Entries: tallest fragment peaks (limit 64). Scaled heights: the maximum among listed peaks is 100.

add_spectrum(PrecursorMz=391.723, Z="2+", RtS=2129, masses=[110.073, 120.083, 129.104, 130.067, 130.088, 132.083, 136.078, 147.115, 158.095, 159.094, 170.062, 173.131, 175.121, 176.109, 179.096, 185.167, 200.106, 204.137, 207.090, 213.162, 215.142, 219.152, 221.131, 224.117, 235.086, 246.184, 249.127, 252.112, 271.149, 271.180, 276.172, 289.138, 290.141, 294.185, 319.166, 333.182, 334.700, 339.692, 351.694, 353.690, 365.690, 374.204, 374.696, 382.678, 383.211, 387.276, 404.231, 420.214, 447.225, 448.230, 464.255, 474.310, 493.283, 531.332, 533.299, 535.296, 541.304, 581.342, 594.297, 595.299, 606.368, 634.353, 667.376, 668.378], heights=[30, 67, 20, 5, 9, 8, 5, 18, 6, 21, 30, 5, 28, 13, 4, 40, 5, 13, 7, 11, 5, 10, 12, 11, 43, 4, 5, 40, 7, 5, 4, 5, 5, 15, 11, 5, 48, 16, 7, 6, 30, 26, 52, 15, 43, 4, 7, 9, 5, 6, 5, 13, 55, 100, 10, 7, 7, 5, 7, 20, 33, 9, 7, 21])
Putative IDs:
1) NHGSVIR	0.98
PTMs: none | Elemental formula: C32H55N13O10 | Intensity explained: 34% | Bonds covered: 5 of 6 | Taxon: Leuconostoc gelidum
Peak assignments: 175.121 [y1] | 387.276 [y3] | 474.310 [y4] | 531.332 [y5] | 334.700 [y6++] | 252.112 [b2] | 158.095 [y1-NH3] | 271.180 [y2-NH3] | 235.086 [b2-NH3] | 224.117 [a2] | 383.211 [precursor-NH3++] | 110.073 [H immonium]

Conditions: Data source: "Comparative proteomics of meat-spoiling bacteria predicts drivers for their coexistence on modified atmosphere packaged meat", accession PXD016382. Experimental condition: material: bacterial cells; medium: meat simulation medium; time: exponential growth phase. Enzyme used for proteolysis: trypsin. Fragmentation was carried out by HCD, with Q Exactive HF-X as the instrument.